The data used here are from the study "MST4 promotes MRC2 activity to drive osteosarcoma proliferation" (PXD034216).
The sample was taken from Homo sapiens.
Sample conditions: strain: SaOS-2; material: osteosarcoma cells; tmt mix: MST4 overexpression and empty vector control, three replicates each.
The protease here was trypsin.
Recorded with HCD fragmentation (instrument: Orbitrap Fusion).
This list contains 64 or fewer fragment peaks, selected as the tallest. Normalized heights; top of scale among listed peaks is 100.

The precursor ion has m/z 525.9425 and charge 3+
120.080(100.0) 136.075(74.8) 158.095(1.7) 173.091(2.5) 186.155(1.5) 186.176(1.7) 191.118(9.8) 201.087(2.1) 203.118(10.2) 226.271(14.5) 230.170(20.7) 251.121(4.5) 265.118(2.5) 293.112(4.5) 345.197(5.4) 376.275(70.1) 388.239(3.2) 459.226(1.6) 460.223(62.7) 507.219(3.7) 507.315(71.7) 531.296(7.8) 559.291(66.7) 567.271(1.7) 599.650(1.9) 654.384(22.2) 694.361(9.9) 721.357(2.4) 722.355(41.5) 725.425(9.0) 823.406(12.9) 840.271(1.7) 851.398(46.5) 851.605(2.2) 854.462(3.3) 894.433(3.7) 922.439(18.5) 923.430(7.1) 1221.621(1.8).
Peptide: (+229.16)-DDVYEAFMK(+229.16)
ID confidence: 99%
Calculated mass: 1574.8056 Da | Intensity explained: 90% | Bonds covered: 8 of 8 | From protein: WW domain-binding protein 11 (WBP11, Q9Y2W2) | Protein's organism: Homo sapiens | Order not shown by the fragments: none
Annotation:
376.28,y1
507.32,y2
654.38,y3
725.43,y4
854.46,y5
345.20,b1
460.22,b2
559.29,b3
722.36,b4
851.40,b5
922.44,b6
531.30,a3
694.36,a4
823.41,a5
173.09,internal EA-CO
201.09,internal EA
265.12,internal YE-CO
293.11,internal YE
120.08,imm(F)
136.08,imm(Y)
230.17,intact tag